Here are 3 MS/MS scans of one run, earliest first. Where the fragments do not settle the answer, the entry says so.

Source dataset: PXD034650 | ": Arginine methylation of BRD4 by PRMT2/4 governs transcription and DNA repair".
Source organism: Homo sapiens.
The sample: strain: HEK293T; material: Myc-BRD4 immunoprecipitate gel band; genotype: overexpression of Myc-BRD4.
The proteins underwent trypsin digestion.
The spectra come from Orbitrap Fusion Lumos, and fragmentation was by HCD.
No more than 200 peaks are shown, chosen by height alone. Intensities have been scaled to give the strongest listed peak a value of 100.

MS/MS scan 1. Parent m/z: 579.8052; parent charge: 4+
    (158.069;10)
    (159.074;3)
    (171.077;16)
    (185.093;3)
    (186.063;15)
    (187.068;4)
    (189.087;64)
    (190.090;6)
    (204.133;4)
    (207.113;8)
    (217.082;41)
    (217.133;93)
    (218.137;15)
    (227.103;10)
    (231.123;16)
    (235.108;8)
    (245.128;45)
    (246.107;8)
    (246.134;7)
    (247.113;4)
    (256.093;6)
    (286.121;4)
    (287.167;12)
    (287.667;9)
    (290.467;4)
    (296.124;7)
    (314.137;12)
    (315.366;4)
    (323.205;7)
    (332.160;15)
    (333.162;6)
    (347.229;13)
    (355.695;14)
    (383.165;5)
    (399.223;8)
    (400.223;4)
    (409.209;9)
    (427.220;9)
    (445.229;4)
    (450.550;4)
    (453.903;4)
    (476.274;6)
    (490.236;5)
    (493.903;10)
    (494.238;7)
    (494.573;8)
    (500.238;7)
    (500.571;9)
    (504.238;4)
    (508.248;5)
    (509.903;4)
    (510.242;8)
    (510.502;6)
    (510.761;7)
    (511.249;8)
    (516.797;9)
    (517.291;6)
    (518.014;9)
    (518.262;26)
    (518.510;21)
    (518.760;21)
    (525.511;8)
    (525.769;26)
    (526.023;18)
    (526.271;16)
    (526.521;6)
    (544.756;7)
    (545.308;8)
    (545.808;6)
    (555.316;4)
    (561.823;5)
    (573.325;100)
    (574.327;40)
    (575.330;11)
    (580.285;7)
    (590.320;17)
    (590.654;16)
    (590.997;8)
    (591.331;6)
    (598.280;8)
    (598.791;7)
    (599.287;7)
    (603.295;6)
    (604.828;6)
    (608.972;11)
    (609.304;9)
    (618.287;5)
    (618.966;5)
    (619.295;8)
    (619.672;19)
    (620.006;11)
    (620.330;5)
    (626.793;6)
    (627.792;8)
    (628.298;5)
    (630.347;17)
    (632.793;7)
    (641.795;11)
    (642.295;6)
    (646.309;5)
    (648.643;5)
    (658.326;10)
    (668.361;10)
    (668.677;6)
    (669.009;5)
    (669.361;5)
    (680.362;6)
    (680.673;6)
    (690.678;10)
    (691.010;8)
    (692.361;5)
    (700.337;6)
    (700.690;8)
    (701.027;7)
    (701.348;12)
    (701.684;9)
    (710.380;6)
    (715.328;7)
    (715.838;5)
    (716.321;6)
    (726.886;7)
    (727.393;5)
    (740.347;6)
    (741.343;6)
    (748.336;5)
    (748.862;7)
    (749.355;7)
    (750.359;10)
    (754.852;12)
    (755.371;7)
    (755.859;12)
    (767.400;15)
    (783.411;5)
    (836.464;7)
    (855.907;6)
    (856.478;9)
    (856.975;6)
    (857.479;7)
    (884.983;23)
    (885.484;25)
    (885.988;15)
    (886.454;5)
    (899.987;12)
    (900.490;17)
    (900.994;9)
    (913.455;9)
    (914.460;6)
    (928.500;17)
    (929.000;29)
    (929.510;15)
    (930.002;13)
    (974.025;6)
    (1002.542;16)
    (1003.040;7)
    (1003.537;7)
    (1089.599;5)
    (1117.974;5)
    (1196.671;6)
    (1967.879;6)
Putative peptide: SEPFSPSLRPEPPK(cam)HPESIK
Conf.: possible
Could also be: SEPFSPSLRPE(cam)PPKHPESIK, unlikely; SEPFSPSLRPEPPKH(cam)PESIK, unlikely
The peaks do not settle the modification site.
Labelled peaks, taking the likeliest candidate: y3 347.23, y4 476.27, y5 573.33, y5^2 287.17, y6 710.38, y6^2 355.70, y9 1089.60, y9^2 545.31, y14^2 836.46, y15^2 884.98, y15^3 590.32, y16^2 928.50, y17^3 668.36, b2 217.08, b3 314.14, y5-H2O 555.32, y6-H2O 692.36, b3-H2O 296.12, a2 189.09, internal PFS 332.16, internal PESI 427.22, internal PPK(cam)H 517.29, a2 M+1 190.09, y5^2 M+1 287.67, internal PFS M+1 333.16, y9^2 M+1 545.81, y5 M+1 574.33, y5 M+2 575.33, y15^3 M+1 590.65, y15^2 M+1 885.48, y15^2 M+2 885.99, y16^2 M+1 929.00, y16^2 M+2 929.51

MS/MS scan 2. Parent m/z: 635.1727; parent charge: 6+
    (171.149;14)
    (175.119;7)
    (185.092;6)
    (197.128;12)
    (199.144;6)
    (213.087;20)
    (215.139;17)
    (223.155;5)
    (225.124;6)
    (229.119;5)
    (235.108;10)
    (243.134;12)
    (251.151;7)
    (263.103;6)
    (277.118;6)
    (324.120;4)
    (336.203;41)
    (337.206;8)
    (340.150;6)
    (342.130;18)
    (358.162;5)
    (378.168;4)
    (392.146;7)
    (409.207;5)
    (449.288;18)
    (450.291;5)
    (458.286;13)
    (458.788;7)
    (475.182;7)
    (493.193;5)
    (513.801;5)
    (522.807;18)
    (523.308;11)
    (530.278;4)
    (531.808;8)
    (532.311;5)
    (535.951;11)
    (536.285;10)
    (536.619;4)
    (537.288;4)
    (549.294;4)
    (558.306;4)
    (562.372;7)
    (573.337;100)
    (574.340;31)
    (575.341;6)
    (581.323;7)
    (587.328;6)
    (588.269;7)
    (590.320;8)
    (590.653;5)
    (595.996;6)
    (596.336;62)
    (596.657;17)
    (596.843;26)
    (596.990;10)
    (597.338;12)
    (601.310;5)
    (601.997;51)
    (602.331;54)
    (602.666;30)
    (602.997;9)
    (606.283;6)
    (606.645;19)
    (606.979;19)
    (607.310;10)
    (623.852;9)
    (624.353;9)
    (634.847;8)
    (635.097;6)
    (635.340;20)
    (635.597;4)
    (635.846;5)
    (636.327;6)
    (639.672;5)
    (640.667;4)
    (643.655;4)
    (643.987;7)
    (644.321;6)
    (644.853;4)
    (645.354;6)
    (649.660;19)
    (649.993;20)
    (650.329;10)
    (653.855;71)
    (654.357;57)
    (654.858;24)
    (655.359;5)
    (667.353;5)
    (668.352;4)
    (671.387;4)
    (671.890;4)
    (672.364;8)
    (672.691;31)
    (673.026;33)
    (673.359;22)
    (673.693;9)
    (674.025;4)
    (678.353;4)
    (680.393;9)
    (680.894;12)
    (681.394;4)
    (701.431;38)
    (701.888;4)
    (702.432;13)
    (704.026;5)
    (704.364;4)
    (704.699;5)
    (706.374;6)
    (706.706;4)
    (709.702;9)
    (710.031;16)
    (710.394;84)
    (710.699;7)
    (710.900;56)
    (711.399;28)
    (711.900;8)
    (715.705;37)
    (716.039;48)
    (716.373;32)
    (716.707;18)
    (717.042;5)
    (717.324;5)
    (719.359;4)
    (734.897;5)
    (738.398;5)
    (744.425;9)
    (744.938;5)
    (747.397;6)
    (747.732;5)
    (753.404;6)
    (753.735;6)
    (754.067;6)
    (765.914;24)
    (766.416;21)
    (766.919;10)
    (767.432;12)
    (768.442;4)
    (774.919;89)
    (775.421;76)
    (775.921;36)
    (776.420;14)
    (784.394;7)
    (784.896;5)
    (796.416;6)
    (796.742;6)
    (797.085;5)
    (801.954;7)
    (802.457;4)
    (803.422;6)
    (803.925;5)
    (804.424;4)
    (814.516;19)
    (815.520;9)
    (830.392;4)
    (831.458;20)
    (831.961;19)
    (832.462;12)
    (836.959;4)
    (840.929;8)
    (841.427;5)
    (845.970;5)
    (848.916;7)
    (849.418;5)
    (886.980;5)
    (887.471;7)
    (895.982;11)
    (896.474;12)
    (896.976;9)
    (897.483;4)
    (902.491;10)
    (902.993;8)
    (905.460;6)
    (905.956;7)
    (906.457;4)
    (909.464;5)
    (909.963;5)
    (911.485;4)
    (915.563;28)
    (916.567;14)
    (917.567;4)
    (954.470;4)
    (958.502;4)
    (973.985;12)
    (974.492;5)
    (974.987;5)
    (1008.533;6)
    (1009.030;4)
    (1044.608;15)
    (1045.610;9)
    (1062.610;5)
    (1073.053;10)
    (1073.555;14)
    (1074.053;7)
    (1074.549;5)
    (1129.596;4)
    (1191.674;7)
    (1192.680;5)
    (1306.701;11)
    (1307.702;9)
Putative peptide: VVHIIQSREPSLKN(deam)SNPDEIEIDFETLKPSTLR
Conf.: likely
Could also be: VVHIIQSREPSLKNSN(deam)PDEIEIDFETLKPSTLR, unlikely
The peaks do not settle the modification site.
Protein's organism: Homo sapiens
Labelled peaks, taking the likeliest candidate: y1 175.12, y5 573.34, y6 701.43, y7 814.52, y8 915.56, y8^2 458.29, y9 1044.61, y9^2 522.81, y10 1191.67, y10^2 596.34, y11 1306.70, y11^2 653.86, y12^2 710.39, y13^2 774.92, y14^2 831.46, y15^2 895.98, b2 199.14, b3 336.20, b4 449.29, b5 562.37, b9 1062.61, b9^2 531.81, b11^2 623.85, b12^2 680.39, b14^2 801.95, b16^2 902.49, b16^3 602.00, b18^2 1008.53, b18^3 672.69, b19^2 1073.05, b19^3 715.71, b20^2 1129.60, b20^3 753.40, b21^3 796.42, y9-H2O^2 513.80, y11-H2O^2 644.85, y12-NH3^2 701.89, y13-H2O^2 765.91, y15-H2O^2 886.98, y15-NH3^2 887.47, b12-H2O^2 671.39, b15-NH3^2 836.96, a2 171.15, internal PS 185.09, internal TL-H2O 197.13, internal PD 213.09, internal TL 215.14, internal HI-CO 223.16, internal EI-H2O 225.12, internal ID 229.12, internal DF-CO 235.11, internal EI 243.13, internal HI 251.15, internal DF 263.10, internal FE 277.12, internal PDE-H2O 324.12, internal DEI-H2O 340.15, internal PDE 342.13, internal DEI 358.16, internal FET 378.17, internal DFE 392.15, internal DFET 493.19, b3 M+1 337.21, b4 M+1 450.29, y8^2 M+1 458.79, y9^2 M+1 523.31, b9^2 M+1 532.31, y5 M+1 574.34, y5 M+2 575.34, y10^2 M+1 596.84, b16^3 M+1 602.33, b16^3 M+2 602.67, b16^3 M+3 603.00, b11^2 M+1 624.35, y11-H2O^2 M+1 645.35, y11^2 M+1 654.36, y11^2 M+2 654.86, y11^2 M+3 655.36, b12-H2O^2 M+1 671.89, b18^3 M+1 673.03, b18^3 M+2 673.36, b18^3 M+3 673.69, b12^2 M+1 680.89, b12^2 M+2 681.39, y6 M+1 702.43, y12^2 M+1 710.90, y12^2 M+2 711.40, y12^2 M+3 711.90, b19^3 M+1 716.04, b19^3 M+2 716.37, b19^3 M+3 716.71, b20^3 M+1 753.74, b20^3 M+2 754.07, y13-H2O^2 M+1 766.42, y13-H2O^2 M+2 766.92, y13^2 M+1 775.42, y13^2 M+2 775.92, y13^2 M+3 776.42, b14^2 M+1 802.46, y7 M+1 815.52, y14^2 M+1 831.96, y14^2 M+2 832.46, b16^2 M+1 902.99, y8 M+1 916.57, y8 M+2 917.57, b18^2 M+1 1009.03, y9 M+1 1045.61, b19^2 M+1 1073.56, b19^2 M+2 1074.05, b19^2 M+3 1074.55, y10 M+1 1192.68, y11 M+1 1307.70

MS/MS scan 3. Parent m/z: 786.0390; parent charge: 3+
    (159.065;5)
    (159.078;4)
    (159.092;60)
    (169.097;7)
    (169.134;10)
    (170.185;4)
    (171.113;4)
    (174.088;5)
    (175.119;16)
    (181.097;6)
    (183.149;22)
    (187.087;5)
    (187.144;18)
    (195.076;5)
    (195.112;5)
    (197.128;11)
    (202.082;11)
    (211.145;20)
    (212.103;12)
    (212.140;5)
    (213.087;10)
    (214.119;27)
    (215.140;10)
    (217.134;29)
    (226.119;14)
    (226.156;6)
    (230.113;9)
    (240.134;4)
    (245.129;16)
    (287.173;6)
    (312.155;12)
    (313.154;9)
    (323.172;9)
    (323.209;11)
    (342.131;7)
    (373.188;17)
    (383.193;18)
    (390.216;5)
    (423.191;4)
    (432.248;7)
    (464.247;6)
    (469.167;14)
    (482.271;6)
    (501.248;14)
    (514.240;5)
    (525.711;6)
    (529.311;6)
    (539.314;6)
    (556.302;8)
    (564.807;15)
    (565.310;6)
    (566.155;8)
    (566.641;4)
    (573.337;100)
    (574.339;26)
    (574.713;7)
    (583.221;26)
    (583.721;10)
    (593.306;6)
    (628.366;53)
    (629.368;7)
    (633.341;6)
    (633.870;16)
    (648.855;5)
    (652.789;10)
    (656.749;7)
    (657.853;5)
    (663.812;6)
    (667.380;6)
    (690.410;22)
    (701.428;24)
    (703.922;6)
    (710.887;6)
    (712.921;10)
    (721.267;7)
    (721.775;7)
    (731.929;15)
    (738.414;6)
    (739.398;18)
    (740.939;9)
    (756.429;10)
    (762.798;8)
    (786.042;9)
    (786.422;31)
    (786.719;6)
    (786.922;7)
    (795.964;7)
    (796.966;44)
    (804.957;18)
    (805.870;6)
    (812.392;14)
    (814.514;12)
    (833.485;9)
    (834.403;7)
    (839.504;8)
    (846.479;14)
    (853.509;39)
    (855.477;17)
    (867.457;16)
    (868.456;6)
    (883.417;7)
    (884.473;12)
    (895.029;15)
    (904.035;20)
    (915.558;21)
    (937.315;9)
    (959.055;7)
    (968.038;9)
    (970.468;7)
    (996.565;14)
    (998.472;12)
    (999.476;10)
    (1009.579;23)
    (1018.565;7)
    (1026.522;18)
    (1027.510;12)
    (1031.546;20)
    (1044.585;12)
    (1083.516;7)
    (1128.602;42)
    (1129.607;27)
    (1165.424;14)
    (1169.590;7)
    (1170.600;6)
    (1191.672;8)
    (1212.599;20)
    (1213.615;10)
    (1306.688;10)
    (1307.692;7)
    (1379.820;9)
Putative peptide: NSNPDEIEIDFETLKPSTLR and a calcium ion in place of two protons (+37.947 Da), position not fixed by the fragments
Conf.: probable
Protein's organism: Homo sapiens
Labelled peaks: y1 175.12, y5 573.34, y5^2 287.17, y6 701.43, y7 814.51, y8 915.56, y9 1044.59, y10 1191.67, y11 1306.69, b2 202.08, b5 566.16, b8 937.32, b10 1165.42, y5-NH3 556.30, a2 174.09, y5 M+1 574.34, y11 M+1 1307.69